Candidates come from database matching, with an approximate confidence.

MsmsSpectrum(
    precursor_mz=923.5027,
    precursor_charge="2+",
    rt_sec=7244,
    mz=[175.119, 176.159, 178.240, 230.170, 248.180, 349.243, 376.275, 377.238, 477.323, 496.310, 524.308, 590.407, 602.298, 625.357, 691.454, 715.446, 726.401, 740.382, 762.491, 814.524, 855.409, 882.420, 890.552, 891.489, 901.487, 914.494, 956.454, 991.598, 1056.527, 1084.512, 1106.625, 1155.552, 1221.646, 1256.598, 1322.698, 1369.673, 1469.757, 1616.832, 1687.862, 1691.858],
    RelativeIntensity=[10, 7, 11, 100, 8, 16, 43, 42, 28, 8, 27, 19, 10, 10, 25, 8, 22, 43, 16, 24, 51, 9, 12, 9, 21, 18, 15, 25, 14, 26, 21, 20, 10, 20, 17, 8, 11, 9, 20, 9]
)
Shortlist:
#1 (tmt)-FFTDDTQATLTK(tmt) (99%)
PTMs: a TMT 6/10/11-plex tag on the N-terminus and a TMT 6/10/11-plex tag on K12
Formula: C78[13C]8H134N16[15N]2O26
Explained intensity: 76%
Bonds covered: 11 of 11
From protein: E3 UFM1-protein ligase 1 (UFL1, A0ABI7WWD3)
Protein positions: 558-569
Observed mass: 1844.991 Da
Peak assignments:
- tag ion, 230.170
- a_1, 349.243
- y_1, 376.275
- b_1, 377.238
- y_2, 477.323
- b_2, 524.308
- y_3, 590.407
- b_3, 625.357
- y_4, 691.454
- b_4, 740.382
- y_5, 762.491
- b_5, 855.409
- y_6, 890.552
- parent-H2O^2, 914.494
- b_6, 956.454
- y_7, 991.598
- b_7, 1084.512
- y_8, 1106.625
- b_8, 1155.552
- y_9, 1221.646
- b_9, 1256.598
- y_10, 1322.698
- b_10, 1369.673
- y_11, 1469.757

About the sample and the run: The sample is from Felis catus. Sample conditions: material: kidney cortex. The proteins were cleaved with trypsin. Instrument: Orbitrap Fusion Lumos.